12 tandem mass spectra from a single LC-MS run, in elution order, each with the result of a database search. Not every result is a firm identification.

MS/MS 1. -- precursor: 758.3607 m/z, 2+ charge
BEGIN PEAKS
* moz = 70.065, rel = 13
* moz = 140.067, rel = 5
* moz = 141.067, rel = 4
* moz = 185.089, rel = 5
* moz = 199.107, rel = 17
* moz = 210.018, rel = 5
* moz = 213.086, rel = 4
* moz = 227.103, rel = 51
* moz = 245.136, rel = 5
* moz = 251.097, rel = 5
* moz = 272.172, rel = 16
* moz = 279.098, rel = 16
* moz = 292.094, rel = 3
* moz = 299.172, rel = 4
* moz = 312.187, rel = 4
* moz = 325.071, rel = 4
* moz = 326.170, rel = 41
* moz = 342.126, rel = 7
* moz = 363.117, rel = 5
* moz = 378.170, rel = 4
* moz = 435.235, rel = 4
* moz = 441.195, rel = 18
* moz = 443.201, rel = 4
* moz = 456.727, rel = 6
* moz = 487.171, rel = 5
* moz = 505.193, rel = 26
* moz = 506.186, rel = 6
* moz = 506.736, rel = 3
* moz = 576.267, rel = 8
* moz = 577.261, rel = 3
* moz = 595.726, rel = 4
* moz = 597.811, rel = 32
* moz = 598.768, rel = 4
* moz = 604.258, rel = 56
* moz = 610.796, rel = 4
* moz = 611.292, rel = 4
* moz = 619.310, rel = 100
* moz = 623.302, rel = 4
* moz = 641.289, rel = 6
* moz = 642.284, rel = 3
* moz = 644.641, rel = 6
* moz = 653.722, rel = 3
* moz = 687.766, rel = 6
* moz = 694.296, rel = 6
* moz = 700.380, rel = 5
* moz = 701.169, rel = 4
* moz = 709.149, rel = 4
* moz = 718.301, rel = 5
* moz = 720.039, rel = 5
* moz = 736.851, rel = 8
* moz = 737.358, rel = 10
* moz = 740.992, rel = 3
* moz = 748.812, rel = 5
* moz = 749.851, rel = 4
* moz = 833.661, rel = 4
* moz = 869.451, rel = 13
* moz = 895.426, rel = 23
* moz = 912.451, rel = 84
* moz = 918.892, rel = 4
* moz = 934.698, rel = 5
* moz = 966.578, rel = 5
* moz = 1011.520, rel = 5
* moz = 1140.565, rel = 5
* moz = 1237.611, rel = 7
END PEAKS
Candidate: YDPEVPDK(carb)QEPR (good, 90%)
Matched peaks: 70.07: immonium P, 199.11: internal PE-CO, 213.09: internal DP, 227.10: internal PE, 272.17: y2, 279.10: b2, 326.17: internal PEV, 441.20: internal DPEV, 456.73: y7 2+, 505.19: b4, 576.27: a5, 604.26: b5, 610.80: y10-NH3 2+, 611.29: y10-NH3 2+ isotope, 619.31: y10 2+, 641.29: internal PDK(carb)QE, 700.38: y5, 749.85: precursor-NH3 2+, 895.43: y7-NH3, 912.45: y7, 1011.52: y8, 1140.57: y9, 1237.61: y10

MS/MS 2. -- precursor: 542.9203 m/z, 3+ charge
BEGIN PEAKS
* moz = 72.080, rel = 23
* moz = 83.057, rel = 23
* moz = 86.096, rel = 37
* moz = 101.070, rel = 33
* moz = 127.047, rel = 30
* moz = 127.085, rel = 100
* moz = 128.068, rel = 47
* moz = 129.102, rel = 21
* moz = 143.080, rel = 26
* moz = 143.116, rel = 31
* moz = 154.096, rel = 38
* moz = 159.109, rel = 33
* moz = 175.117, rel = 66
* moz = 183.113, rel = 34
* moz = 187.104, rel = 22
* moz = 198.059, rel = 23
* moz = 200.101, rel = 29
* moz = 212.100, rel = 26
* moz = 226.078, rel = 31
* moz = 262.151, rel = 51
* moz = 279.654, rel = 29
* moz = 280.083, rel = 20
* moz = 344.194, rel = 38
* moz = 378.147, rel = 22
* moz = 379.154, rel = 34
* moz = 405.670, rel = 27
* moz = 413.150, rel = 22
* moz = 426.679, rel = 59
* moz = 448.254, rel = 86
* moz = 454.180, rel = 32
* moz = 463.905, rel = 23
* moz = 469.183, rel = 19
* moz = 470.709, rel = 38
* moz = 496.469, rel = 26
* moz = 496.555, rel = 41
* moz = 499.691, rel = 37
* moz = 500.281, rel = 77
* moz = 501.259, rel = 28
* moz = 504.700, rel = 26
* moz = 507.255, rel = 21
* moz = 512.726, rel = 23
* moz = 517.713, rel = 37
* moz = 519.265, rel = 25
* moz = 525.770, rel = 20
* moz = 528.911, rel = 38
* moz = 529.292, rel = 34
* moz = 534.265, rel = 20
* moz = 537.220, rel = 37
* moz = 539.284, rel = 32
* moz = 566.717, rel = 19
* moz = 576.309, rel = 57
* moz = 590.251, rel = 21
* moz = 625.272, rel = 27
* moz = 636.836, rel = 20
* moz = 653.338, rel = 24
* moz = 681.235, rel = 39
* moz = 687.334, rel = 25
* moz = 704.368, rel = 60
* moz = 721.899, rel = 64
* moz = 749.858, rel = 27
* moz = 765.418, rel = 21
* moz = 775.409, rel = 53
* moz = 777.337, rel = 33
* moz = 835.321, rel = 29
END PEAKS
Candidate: M(ox)MVDGMK(carb)AQQSVSR (tentative, 60%) / MM(ox)VDGMK(carb)AQQSVSR (speculative, 15%) / MMVDGM(ox)K(carb)AQQSVSR (speculative, 5%) / (carb)-M(ox)MVDGMKAQQSVSR (speculative, 5%)
Matched peaks (best match): 72.08: immonium V, 101.07: immonium Q, 175.12: y1, 262.15: y2, 279.65: y5-H2O 2+, 344.19: y3-NH3, 378.15: b3, 426.68: b7 2+, 448.25: y4, 517.71: b9-NH3 2+, 539.28: y9 2+, 576.31: y5, 590.25: b10 2+, 681.24: b6, 687.33: y6-NH3, 704.37: y6, 775.41: y7, 835.32: b7-NH3

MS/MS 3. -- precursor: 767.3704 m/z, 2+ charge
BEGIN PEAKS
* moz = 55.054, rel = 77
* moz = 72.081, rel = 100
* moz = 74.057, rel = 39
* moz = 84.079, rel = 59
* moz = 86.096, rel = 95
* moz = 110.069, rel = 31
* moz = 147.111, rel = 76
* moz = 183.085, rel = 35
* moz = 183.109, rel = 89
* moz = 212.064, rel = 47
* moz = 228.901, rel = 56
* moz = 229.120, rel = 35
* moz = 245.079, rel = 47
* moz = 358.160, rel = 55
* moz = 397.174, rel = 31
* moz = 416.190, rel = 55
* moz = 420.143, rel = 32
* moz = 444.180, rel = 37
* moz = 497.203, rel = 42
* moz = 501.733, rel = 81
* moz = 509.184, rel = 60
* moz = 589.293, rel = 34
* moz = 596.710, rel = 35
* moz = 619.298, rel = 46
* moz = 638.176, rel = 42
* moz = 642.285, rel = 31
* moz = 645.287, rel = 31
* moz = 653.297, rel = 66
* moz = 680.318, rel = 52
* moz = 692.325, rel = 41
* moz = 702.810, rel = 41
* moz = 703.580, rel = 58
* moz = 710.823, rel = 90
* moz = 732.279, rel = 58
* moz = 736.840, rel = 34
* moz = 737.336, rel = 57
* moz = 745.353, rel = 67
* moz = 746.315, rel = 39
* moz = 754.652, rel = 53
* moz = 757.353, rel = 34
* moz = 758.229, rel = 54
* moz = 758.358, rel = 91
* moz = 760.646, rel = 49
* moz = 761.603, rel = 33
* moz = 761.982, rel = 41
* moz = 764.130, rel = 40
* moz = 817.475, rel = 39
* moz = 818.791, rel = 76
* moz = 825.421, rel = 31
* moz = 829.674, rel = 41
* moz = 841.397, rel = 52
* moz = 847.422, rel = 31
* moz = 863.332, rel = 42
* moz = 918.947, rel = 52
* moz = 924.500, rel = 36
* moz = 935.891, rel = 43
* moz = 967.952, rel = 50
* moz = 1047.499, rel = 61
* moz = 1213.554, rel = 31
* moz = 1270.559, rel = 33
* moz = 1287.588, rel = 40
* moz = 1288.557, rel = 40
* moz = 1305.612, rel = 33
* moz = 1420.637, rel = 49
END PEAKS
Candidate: IDEETVEVYTSVK and a sodium ion in place of a proton (+21.982 Da), position not fixed by the fragments (good, 90%)
Matched peaks: 72.08: immonium V, 84.08: immonium K-NH3, 86.10: immonium L/I, 147.11: y1, 229.12: b2, 358.16: b3, 509.18: b4, 710.82: y12 2+, 758.36: precursor-H2O 2+, 825.42: y7, 924.50: y8, 1287.59: y11-H2O, 1288.56: b11, 1305.61: y11, 1420.64: y12

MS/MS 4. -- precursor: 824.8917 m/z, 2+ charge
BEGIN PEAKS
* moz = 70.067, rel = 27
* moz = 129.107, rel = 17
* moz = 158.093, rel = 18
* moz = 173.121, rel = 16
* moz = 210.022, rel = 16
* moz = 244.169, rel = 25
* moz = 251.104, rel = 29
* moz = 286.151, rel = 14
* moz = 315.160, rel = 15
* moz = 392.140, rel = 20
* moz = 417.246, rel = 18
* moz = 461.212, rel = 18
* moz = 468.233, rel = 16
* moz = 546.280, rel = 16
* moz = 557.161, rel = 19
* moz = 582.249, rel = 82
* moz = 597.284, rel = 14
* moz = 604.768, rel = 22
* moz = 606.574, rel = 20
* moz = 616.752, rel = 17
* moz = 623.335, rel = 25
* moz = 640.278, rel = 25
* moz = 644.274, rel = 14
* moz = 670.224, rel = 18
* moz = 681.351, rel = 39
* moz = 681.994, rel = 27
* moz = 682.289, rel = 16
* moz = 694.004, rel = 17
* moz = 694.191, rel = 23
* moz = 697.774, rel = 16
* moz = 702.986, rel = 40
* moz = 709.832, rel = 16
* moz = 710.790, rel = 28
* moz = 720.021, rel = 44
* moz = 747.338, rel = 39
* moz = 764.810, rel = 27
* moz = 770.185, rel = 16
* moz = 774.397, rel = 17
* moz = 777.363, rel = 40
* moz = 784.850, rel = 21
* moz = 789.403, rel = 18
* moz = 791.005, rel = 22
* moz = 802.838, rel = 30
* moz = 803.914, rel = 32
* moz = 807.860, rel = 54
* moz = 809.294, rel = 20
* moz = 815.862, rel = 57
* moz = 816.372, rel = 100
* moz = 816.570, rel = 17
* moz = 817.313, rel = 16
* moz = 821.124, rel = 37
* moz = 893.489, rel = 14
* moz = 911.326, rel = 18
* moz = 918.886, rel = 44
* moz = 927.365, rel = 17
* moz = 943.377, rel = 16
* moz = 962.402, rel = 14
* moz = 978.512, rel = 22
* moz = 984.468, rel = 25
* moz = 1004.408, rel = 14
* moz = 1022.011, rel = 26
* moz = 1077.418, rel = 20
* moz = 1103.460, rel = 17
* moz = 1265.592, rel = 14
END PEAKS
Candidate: unassigned

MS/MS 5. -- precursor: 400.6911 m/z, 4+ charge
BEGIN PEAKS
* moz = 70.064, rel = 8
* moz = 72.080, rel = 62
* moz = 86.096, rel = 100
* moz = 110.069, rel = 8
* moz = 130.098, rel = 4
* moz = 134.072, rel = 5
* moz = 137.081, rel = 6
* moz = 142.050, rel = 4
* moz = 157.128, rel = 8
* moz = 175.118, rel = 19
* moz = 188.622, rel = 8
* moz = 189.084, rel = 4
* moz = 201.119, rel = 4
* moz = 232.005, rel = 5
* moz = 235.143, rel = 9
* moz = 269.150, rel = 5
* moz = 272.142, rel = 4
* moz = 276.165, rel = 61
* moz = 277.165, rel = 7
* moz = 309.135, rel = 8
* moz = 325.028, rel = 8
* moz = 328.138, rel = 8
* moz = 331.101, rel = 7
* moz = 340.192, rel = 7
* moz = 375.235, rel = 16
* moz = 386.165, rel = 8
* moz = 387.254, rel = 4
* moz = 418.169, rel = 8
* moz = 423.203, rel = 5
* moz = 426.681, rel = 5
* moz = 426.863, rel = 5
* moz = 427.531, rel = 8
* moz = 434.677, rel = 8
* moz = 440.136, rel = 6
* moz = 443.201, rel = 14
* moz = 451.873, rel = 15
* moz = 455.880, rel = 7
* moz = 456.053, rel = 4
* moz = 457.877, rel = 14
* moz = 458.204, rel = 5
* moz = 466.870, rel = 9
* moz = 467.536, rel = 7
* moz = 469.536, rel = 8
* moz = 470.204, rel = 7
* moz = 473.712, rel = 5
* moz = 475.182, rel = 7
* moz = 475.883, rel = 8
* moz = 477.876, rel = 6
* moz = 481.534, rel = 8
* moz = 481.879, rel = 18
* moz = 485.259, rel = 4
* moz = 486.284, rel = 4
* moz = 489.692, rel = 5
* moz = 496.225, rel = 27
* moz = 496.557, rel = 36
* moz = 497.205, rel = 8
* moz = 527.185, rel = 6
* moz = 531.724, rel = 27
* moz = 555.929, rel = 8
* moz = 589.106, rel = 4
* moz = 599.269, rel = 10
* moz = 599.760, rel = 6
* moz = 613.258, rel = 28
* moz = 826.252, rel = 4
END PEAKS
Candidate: LDTHLTLDDYVTR with a potassium ion in place of a proton (+37.956 Da) (unlocalised) (tentative, 40%) / another sequence or form (tentative, 60%)
Matched peaks: 72.08: immonium V, 86.10: immonium L/I, 110.07: immonium H, 175.12: y1, 276.17: y2, 375.24: y3, 496.23: y12 3+, 496.56: y12 3+ isotope, 531.72: b9 2+, 613.26: b10 2+

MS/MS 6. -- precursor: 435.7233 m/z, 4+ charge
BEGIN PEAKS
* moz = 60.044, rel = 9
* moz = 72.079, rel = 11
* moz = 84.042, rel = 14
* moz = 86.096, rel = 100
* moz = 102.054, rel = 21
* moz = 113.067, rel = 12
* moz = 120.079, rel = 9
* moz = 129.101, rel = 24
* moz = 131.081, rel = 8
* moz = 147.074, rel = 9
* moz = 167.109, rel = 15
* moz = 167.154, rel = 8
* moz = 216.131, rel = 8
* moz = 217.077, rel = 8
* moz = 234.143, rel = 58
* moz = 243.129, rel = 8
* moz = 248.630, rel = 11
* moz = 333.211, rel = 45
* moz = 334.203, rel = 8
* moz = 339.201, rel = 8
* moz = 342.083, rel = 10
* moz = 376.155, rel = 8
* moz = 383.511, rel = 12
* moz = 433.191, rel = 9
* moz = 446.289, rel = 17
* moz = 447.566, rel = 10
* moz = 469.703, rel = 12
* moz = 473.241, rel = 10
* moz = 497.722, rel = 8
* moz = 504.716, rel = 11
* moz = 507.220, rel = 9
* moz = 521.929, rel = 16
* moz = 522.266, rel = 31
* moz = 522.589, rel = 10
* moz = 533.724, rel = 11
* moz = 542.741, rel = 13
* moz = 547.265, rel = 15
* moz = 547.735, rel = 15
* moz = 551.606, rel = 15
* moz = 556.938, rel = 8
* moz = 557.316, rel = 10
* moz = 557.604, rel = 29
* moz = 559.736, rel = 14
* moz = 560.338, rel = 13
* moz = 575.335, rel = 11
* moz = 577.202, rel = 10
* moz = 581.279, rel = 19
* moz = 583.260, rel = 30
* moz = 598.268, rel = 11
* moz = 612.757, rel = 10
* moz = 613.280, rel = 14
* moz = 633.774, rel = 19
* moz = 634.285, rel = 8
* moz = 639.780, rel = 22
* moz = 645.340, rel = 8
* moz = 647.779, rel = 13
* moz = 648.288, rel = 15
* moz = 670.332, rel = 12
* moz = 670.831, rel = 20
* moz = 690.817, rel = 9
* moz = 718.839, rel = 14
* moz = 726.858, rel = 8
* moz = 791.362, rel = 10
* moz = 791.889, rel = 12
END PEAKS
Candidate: ASEIAALATSPDELVSK and a potassium ion in place of a proton (+37.956 Da), position not fixed by the fragments (tentative, 40%) / another sequence or form (tentative, 60%)
Matched peaks: 60.04: immonium S, 72.08: immonium V, 86.10: immonium L/I, 102.05: immonium E, 129.10: y1-H2O, 131.08: a2, 167.11: y3 2+, 216.13: y2-H2O, 234.14: y2, 333.21: y3, 446.29: y4, 507.22: y9 2+, 542.74: y10 2+, 557.32: y5-H2O, 575.34: y5, 670.33: y13 2+, 726.86: y14 2+

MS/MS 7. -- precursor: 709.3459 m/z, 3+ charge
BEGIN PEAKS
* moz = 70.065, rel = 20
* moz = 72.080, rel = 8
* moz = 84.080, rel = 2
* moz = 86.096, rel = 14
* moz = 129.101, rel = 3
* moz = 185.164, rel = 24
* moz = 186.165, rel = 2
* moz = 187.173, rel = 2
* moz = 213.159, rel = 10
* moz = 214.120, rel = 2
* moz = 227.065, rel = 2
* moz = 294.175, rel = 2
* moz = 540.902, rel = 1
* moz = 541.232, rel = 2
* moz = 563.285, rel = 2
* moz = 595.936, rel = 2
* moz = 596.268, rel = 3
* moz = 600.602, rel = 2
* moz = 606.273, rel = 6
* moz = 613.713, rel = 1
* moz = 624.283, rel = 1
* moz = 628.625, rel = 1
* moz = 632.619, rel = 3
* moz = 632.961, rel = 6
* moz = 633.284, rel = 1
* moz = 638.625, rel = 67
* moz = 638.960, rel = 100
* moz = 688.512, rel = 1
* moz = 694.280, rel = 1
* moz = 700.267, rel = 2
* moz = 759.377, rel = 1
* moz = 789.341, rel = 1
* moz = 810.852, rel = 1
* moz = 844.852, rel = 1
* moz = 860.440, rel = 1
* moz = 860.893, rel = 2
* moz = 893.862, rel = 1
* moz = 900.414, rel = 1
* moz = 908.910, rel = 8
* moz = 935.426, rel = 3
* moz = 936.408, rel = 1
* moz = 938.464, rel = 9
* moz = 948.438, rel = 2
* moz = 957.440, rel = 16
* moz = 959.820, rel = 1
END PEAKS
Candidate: LVPPGSTTVATMSSPVPGDFK and a calcium ion in place of two protons (+37.947 Da), position not fixed by the fragments (speculative, 35%) / another sequence or form (fair, 65%)
Matched peaks: 70.07: immonium P, 72.08: immonium V, 84.08: immonium K-NH3, 86.10: immonium L/I, 129.10: y1-H2O, 185.16: a2, 213.16: b2, 606.27: y18 3+, 638.63: y19 3+, 638.96: y19 3+ isotope, 908.91: y18 2+, 948.44: y19-H2O 2+, 957.44: y19 2+

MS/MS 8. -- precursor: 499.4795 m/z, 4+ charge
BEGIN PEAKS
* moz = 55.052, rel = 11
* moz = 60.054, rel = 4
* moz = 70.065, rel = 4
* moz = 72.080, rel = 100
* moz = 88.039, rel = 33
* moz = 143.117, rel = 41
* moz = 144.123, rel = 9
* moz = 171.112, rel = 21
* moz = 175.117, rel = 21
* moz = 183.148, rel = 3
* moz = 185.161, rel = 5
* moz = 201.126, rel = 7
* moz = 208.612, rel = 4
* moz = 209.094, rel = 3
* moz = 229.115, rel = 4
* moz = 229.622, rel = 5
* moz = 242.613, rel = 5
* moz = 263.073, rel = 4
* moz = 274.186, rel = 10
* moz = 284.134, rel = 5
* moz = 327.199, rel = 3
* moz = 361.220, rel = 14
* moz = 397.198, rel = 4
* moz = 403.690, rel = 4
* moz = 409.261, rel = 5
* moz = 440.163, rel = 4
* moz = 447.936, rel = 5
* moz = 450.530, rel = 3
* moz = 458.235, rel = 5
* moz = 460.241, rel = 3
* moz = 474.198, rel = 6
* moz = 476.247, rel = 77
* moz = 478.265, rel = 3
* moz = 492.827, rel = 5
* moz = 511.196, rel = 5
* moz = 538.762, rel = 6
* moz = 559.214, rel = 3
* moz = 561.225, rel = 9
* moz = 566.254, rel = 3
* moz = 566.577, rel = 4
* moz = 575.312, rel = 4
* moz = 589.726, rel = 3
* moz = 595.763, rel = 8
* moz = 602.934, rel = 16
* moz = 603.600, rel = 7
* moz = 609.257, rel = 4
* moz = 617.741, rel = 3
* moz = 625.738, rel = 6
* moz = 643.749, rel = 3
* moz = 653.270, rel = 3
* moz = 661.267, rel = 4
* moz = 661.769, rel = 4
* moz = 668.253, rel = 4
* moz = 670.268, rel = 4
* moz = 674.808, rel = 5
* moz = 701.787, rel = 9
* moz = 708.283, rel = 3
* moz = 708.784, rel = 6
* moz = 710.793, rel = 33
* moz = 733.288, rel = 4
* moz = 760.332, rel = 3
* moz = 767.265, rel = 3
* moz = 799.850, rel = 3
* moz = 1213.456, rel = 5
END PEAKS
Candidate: AVEPLADVLEDDDVDSVR, carrying a potassium ion in place of a proton (+37.956 Da) at an undetermined site (tentative, 40%) / another sequence or form (tentative, 60%)
Matched peaks: 70.07: immonium P, 72.08: immonium V, 88.04: immonium D, 143.12: a2, 171.11: b2, 175.12: y1, 229.62: y4-H2O 2+, 274.19: y2, 361.22: y3, 458.24: y4-H2O, 476.25: y4, 575.31: y5, 799.85: y14 2+

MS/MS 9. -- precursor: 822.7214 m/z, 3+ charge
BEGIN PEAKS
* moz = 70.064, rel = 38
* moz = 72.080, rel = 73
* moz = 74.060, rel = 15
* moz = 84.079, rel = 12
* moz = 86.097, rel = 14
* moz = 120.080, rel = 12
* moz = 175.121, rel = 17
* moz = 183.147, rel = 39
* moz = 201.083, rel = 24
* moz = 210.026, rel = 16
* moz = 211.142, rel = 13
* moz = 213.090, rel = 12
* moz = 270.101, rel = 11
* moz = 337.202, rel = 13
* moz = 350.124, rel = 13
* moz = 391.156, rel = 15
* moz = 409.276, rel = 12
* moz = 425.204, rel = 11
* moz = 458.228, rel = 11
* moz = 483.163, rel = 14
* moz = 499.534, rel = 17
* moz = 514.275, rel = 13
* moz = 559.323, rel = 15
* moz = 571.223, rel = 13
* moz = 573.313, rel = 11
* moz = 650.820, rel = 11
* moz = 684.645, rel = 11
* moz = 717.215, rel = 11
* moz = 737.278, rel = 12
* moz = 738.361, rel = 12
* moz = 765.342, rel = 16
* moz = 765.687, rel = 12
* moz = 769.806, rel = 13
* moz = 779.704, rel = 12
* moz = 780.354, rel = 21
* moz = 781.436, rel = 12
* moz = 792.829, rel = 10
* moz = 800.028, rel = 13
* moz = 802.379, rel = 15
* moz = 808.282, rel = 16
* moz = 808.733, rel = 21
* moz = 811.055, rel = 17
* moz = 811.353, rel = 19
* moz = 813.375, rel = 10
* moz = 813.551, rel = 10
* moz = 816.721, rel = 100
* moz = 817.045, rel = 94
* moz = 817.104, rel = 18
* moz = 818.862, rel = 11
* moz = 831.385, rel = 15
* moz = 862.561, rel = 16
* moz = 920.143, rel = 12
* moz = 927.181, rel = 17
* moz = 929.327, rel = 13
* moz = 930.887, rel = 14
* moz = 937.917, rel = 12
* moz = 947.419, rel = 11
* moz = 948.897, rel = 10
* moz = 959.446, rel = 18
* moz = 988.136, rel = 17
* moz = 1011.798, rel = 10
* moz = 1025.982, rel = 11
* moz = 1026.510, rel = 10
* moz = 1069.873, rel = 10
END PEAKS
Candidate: none found

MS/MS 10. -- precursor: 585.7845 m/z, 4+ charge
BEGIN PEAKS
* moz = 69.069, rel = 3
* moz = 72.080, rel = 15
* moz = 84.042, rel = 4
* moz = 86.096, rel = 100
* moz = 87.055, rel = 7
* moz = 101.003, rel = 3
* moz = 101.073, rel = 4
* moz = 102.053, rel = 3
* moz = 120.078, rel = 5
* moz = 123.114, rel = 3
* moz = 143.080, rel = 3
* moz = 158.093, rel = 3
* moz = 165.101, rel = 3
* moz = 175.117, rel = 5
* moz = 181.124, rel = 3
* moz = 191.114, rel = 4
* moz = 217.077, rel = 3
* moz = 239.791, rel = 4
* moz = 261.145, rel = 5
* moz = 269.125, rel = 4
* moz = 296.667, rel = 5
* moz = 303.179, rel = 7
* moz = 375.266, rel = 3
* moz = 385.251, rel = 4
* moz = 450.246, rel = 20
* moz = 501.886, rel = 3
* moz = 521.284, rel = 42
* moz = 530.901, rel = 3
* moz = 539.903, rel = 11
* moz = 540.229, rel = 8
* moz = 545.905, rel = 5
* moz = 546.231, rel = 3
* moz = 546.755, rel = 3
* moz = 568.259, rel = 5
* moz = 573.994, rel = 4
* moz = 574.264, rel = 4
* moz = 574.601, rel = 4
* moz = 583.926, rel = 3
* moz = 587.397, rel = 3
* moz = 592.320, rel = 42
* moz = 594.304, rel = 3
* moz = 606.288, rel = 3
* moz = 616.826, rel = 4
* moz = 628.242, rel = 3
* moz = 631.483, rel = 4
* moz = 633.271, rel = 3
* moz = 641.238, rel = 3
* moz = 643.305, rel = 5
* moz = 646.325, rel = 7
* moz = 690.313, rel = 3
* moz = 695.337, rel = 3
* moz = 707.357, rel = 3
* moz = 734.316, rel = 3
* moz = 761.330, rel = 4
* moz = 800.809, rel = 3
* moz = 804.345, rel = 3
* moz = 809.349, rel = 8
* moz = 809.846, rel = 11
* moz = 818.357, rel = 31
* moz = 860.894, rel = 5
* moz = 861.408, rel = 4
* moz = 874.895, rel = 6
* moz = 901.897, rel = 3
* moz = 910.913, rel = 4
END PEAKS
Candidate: EEFHGVEVQSLLDNIAAFQR, carrying a potassium ion in place of a proton (+37.956 Da) at an undetermined site (tentative, 40%) / another sequence or form (tentative, 60%)
Matched peaks: 72.08: immonium V, 86.10: immonium L/I, 87.06: immonium N, 120.08: immonium F, 143.08: internal AA, 158.09: y1-NH3, 175.12: y1, 261.15: y4 2+, 296.67: y5 2+, 303.18: y2, 450.25: y3, 521.28: y4, 592.32: y5, 707.36: y12 2+, 761.33: b13 2+, 809.35: b14-H2O 2+, 809.85: b14-NH3 2+, 818.36: b14 2+, 874.90: b15 2+, 901.90: b16-NH3 2+

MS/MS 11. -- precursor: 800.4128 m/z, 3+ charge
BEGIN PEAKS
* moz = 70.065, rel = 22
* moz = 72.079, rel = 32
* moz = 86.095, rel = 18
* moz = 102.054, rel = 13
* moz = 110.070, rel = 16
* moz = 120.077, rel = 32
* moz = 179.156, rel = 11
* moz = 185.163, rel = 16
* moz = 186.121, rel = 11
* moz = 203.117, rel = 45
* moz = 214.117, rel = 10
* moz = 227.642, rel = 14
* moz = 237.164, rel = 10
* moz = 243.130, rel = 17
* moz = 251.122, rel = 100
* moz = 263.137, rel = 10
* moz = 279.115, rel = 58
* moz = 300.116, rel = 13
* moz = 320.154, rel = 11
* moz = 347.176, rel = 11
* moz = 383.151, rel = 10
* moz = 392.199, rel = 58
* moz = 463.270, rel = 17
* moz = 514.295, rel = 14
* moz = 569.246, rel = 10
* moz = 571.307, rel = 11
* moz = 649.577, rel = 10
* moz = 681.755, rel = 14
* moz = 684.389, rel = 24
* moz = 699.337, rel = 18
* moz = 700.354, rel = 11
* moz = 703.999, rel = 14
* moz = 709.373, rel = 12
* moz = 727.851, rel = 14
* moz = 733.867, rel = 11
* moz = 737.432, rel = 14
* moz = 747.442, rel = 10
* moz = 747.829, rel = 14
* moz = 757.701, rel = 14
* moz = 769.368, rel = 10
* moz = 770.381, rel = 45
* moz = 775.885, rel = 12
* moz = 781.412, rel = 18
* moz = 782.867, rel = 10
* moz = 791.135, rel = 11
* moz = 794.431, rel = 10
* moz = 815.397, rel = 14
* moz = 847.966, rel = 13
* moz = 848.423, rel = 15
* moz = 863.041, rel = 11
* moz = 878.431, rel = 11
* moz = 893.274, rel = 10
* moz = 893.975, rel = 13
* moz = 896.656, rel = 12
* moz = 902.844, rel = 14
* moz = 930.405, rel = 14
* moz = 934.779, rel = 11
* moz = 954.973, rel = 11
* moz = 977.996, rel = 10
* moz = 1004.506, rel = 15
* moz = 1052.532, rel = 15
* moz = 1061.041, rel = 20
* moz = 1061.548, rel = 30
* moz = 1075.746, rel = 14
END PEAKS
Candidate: FMLVDDKLPELDNVAS(fo)YVFR (speculative, 35%) / another sequence or form (fair, 65%)
Matched peaks: 70.07: immonium P, 72.08: immonium V, 86.10: immonium L/I, 102.05: immonium E, 251.12: a2, 279.12: b2, 392.20: b3, 699.34: y5, 700.35: b12-NH3 2+, 770.38: y6, 775.89: y13 2+, 815.40: b14 2+, 954.97: y16 2+, 1004.51: y17 2+, 1052.53: y18-NH3 2+, 1061.04: y18 2+, 1061.55: y18 2+ isotope

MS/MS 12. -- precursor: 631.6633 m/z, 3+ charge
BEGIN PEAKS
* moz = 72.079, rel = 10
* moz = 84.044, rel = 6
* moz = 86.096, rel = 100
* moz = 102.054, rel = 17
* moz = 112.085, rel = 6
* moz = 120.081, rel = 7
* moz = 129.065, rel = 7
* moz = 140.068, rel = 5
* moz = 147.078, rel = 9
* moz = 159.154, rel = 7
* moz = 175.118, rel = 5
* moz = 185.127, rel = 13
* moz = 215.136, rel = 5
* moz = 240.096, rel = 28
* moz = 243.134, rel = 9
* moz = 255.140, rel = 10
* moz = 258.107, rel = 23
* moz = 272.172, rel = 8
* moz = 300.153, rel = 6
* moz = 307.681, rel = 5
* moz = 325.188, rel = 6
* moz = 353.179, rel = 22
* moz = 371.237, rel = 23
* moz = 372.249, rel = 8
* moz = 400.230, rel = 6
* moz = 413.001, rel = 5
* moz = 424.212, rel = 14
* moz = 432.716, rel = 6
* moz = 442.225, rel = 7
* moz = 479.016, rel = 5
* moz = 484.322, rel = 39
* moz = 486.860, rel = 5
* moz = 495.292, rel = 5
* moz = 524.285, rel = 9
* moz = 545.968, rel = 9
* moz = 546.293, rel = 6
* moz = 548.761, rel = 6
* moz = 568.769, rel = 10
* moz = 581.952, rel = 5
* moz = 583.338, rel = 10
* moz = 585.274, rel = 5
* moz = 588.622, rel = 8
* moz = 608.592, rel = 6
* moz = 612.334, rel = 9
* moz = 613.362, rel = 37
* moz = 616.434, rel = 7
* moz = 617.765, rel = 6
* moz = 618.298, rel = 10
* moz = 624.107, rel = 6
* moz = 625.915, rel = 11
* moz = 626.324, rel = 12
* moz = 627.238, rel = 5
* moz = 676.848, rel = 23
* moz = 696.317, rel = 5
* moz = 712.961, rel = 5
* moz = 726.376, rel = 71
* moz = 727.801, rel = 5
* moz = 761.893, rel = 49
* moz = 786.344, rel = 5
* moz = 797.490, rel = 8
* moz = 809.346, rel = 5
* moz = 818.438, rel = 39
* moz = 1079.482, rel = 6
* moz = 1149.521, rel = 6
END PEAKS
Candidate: EQLAVEAFADALELVPR with a sodium ion in place of a proton (+21.982 Da) (unlocalised) (good, 90%)
Matched peaks: 72.08: immonium V, 84.04: immonium E-H2O, 86.10: immonium L/I, 102.05: a1, 112.09: immonium R-NH3, 120.08: immonium F, 175.12: y1, 185.13: internal LA, 240.10: b2-H2O, 243.13: internal LE, 258.11: b2, 272.17: y2, 300.15: internal AVE, 353.18: b3-H2O, 371.24: y3, 424.21: b4-H2O, 442.23: b4, 484.32: y4, 612.33: y11 2+, 613.36: y5, 676.85: y12 2+, 726.38: y13 2+, 761.89: y14 2+, 797.49: y7, 818.44: y15 2+, 1079.48: b10-NH3, 1149.52: b11-H2O

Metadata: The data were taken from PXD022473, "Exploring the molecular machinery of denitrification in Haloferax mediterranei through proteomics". The biological material was derived from Haloferax mediterranei ATCC 33500. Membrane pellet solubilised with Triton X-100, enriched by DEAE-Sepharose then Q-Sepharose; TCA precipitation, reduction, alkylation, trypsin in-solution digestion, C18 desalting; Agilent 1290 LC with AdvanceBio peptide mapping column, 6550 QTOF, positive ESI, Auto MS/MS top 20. The peptides result from digestion with trypsin. Fragmentation technique: CID.